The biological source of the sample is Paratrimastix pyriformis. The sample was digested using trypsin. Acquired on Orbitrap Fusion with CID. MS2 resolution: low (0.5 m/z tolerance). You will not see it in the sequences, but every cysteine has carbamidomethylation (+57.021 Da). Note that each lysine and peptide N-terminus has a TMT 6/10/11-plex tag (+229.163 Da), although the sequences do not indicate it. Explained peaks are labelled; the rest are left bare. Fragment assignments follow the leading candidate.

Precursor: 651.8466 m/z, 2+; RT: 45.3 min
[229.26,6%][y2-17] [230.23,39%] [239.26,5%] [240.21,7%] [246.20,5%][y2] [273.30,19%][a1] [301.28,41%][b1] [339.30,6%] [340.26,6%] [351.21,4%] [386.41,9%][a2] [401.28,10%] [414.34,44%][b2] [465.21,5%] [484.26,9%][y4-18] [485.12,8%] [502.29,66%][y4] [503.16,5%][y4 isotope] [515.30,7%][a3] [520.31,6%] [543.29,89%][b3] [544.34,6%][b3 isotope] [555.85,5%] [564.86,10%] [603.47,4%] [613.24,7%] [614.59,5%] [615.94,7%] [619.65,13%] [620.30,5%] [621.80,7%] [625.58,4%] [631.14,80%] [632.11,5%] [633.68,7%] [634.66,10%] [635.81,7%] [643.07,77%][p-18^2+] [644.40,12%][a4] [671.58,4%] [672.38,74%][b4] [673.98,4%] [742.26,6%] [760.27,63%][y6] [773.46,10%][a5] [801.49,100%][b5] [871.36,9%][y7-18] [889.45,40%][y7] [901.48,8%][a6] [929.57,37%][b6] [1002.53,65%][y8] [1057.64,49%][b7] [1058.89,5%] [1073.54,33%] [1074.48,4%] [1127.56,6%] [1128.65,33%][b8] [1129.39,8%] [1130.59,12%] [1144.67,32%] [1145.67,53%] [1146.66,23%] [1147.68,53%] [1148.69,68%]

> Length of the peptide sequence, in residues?
Length: 9 residues.

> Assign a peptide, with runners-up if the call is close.
* ALEEEQQAR (99%)

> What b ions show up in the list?
b1, b2, b3, b4, b5, b6, b7 and b8.

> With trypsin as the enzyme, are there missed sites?
No.